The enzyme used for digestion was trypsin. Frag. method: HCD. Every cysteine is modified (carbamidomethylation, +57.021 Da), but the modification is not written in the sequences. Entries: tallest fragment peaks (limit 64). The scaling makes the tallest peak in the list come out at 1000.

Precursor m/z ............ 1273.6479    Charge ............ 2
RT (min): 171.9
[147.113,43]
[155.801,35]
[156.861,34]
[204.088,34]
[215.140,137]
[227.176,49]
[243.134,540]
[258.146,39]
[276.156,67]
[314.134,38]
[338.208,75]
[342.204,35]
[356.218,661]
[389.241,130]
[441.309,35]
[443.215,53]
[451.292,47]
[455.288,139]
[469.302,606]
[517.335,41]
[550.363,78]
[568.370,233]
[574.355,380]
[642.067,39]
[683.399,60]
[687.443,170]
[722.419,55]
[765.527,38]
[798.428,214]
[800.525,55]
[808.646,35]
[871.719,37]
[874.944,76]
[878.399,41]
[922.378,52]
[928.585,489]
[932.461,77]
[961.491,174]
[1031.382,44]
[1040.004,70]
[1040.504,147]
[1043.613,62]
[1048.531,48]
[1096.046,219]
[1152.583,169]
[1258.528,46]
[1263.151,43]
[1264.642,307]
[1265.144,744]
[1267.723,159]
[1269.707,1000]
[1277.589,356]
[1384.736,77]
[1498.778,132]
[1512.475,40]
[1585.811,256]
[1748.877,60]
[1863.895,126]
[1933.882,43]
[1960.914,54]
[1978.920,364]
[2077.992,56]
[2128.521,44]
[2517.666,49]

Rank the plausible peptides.
EIILVDDYSNDPEDGALLGKIEK, probability 99%

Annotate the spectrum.
1269.707 y12, 1265.144 parent-17^2+, 356.218 b3, 469.302 b4, 243.134 b2, 928.585 y9, 574.355 y5, 1978.920 y18, 1277.589 b11, 1264.642 parent-18^2+, 1585.811 y15, 568.370 b5, 1096.046 y20^2+, 798.428 b7, 961.491 b8, 687.443 y6, 1152.583 y21^2+, 215.140 a2, 1498.778 y14, 389.241 y3, 1863.895 y17, 550.363 b5-18, 932.461 y17^2+, 1384.736 y13, 874.944 y16^2+, 338.208 b3-18, 276.156 y2, 1043.613 y10, 1748.877 y16, 683.399 b6, 2077.992 y19, 800.525 y7, 1960.914 y18-18, 443.215 int. LVDD, 227.176 int. II, 1048.531 b9, 451.292 b4-18, 147.113 y1, 517.335 y4, 258.146 y2-18, 441.309 a4

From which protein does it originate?
Polypeptide N-acetylgalactosaminyltransferase 2 (GALNT2, Q10471), residues 170 to 192.

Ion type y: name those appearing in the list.
y1, y2, y3, y4, y5, y6, y7, y9, y10, y12, y13, y14, y15, y16, y17, y18, y19, y20 and y21.

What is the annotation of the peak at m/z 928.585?
m/z 928.585 corresponds to y9, i.e. the last 9 residues (GALLGKIEK), charge 1+.